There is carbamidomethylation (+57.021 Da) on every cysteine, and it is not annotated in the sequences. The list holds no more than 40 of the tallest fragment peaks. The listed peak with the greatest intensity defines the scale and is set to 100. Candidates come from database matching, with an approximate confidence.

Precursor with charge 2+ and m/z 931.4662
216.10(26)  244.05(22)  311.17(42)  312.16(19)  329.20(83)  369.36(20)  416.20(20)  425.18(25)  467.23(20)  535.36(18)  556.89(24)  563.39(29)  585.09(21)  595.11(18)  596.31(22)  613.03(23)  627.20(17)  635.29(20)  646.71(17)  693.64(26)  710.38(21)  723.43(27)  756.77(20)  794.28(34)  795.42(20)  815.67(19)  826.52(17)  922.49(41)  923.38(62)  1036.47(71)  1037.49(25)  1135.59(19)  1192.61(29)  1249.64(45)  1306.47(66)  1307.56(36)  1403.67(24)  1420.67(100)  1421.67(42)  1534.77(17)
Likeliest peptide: QSLINGGGVIEACFSPGR (near certain)
Mods: only the fixed ones; Monoisotopic mass: 1860.9152 Da; Precursor error: +1.4 ppm; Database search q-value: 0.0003; Source protein: Lipoxygenase (LOC101263024, A0A3Q7GDK8); Position in protein: 614-631; Organism: Solanum lycopersicum; Neutral mass: 1860.918 Da; Stretches of unproven order: Q1-S2, S15-R18
Assigned peaks:
* 216.10 = b2+
* 311.17 = b3-H2O+ or y3-H2O+
* 329.20 = y3+ or b3+
* 416.20 = y4+
* 425.18 = b4-NH3+
* 563.39 = y5+
* 596.31 = b6-NH3+
* 710.38 = b8-NH3+
* 723.43 = y6+
* 794.28 = y7+
* 795.42 = y7+ isotope
* 826.52 = b9+
* 922.49 = precursor-H2O++
* 923.38 = y8+
* 1036.47 = y9+
* 1037.49 = y9+ isotope
* 1135.59 = y10+
* 1192.61 = y11+
* 1249.64 = y12+
* 1306.47 = y13+
* 1307.56 = y13+ isotope
* 1403.67 = y14-NH3+
* 1420.67 = y14+
* 1421.67 = y14+ isotope

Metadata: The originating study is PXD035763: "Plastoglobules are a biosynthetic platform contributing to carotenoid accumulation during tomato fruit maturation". The sample material stems from Solanum lycopersicum. Plastoglobules isolated by sucrose gradient flotation, acetone precipitated, miST digestion with LysC/trypsin, SCX cleanup, nanoLC-MS/MS on Orbitrap Exploris 480. Conditions of this sample: strain: Micro-Tom; material: fruit plastoglobules. Protease: trypsin. The instrument was Orbitrap Exploris 480. MS2 resolution: low (0.5 m/z tolerance).